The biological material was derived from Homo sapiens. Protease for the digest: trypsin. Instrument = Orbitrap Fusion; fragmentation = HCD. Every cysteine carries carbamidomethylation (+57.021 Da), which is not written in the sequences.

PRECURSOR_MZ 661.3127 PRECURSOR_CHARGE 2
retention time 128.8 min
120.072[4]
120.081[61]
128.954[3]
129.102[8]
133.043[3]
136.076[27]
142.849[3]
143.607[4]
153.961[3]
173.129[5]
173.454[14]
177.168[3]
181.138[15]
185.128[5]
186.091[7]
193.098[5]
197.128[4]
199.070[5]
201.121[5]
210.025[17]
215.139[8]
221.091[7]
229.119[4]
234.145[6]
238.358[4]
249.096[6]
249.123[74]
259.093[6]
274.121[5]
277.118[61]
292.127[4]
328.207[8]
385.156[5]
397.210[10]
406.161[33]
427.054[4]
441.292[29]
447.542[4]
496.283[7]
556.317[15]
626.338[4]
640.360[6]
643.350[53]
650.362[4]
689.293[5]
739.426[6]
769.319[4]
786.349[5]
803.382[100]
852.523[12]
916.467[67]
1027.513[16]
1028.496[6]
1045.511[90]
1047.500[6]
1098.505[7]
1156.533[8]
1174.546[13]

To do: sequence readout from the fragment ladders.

The uncharged mass of the precursor at m/z 661.3127 (2+) is 1320.611 Da.

y ladder as read from the C-terminus, with water plus a proton (19.018) as the base:
y1 181.138: +162.120 = R(+6.02)
y2 328.207: +147.069 = F
y3 441.292: +113.085 = L/I
y4 556.317: +115.025 = D
y5 643.350: +87.033 = S
y6 803.382: +160.032 = C(+57.02)
y7 916.467: +113.085 = L/I
y8 1045.511: +129.044 = E
y9 1174.546: +129.035 = E
From the last y ion up to MH+: 147.07 = F

Beginning at a proton (1.007), read the b ions from the N-terminus:
b2 277.118: +276.111 = a mass that would fit E + F
b3 406.161: +129.043 = E

FEELCSDLFR[Label:13C(6)] is the matched peptide, and its calculated mass is 1320.612 Da. Caveat: nothing in these steps tells L from I.

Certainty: confident
Fragment ions: 120.081 imm(F), 133.043 imm(C(cam)), 181.138 y(1), 201.121 int(DL-CO), 229.119 int(DL), 249.123 a(2), 259.093 int(EE), 274.121 int(LC), 277.118 b(2), 328.207 y(2), 406.161 b(3), 441.292 y(3), 556.317 y(4), 643.350 y(5), 786.349 y(6)-NH3, 803.382 y(6), 916.467 y(7), 1045.511 y(8), 1156.533 y(9)-H2O, 1174.546 y(9)